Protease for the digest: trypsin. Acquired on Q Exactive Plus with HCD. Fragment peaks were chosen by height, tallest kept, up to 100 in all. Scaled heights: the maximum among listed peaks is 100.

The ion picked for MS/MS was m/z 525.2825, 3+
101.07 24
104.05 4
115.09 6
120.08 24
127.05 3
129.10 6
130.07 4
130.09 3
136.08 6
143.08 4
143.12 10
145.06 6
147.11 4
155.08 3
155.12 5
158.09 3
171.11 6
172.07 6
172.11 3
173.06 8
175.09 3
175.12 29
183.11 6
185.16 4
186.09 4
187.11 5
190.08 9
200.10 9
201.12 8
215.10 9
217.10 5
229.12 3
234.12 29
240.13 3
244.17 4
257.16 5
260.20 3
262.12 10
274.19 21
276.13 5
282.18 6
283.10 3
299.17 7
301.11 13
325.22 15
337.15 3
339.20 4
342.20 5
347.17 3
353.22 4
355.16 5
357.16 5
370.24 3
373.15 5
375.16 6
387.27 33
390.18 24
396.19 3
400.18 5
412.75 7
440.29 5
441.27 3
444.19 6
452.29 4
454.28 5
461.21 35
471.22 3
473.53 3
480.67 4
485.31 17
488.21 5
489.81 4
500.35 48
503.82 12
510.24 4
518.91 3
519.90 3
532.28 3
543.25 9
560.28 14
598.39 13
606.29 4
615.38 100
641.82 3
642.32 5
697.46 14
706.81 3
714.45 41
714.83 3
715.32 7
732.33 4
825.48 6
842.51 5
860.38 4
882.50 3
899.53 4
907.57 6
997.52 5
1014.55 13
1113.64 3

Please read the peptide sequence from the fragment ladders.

Given a precursor m/z of 525.2825 and a charge of 3+, the neutral mass equals 1572.826 Da.

Start at 19.018 (water plus a proton) and follow the y series from the C-terminus:
y1 175.12: +156.10 = R
y2 274.19: +99.07 = V
y3 387.27: +113.08 = L/I
y4 500.35: +113.08 = L/I
y5 615.38: +115.03 = D
y6 714.45: +99.07 = V
y7 842.51: +128.06 = Q
y8 899.53: +57.02 = G
y9 1014.55: +115.02 = a gap consistent with D
The whole peptide (MH+) lies 559.28 above the last y ion, matching residues left unassigned

With a proton (1.007) as the starting point, the b ladder from the N-terminus reads:
b2 262.12: +261.11 = a mass that would fit F + N
b3 390.18: +128.06 = Q
b4 461.21: +71.03 = A
b5 560.28: +99.07 = V
b7 732.33: +172.05 = a mass that would fit D + G
b8 860.38: +128.05 = Q

Sequence with mass gaps: <gap 261.11>QAV<gap 115.02>GQVDLLVR. Leu and Ile weigh the same, so both are written L.

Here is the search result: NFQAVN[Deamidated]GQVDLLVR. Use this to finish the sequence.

Gap 261.11 -> NF (261.111)
Gap 115.02 -> N[Deamidated] (115.027)
Total: 1572.826 Da calculated, 1572.826 Da from the precursor.

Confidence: 0.99
Fragment matches: 101.07 is immonium Q | 120.08 is immonium F | 143.12 is int. AV-CO | 145.06 is int. N[Deamidated]G-CO | 158.09 is y1-NH3 | 171.11 is int. AV | 172.11 is int. QA-CO | 173.06 is int. N[Deamidated]G | 175.12 is y1 | 186.09 is int. GQ | 187.11 is int. VN[Deamidated]-CO | 200.10 is int. QA | 201.12 is int. DL-CO | 215.10 is int. VN[Deamidated] | 229.12 is int. DL | 234.12 is a2 | 257.16 is y2-NH3 | 262.12 is b2 | 274.19 is y2 | 276.13 is int. FQ | 299.17 is int. QAV | 301.11 is int. N[Deamidated]GQ | 342.20 is int. DLL | 347.17 is int. FQA | 370.24 is y3-NH3 | 373.15 is b3-NH3 | 387.27 is y3 | 390.18 is b3 | 400.18 is int. VN[Deamidated]GQ | 412.75 is y7-H2O^2+ | 441.27 is int. VDLL | 444.19 is b4-NH3 | 461.21 is b4 | 500.35 is y4 | 543.25 is b5-NH3 | 560.28 is b5 | 615.38 is y5 | 714.45 is y6 | 732.33 is b7 | 825.48 is y7-NH3 | 842.51 is y7 | 860.38 is b8 | 882.50 is y8-NH3 | 899.53 is y8 | 997.52 is y9-NH3 | 1014.55 is y9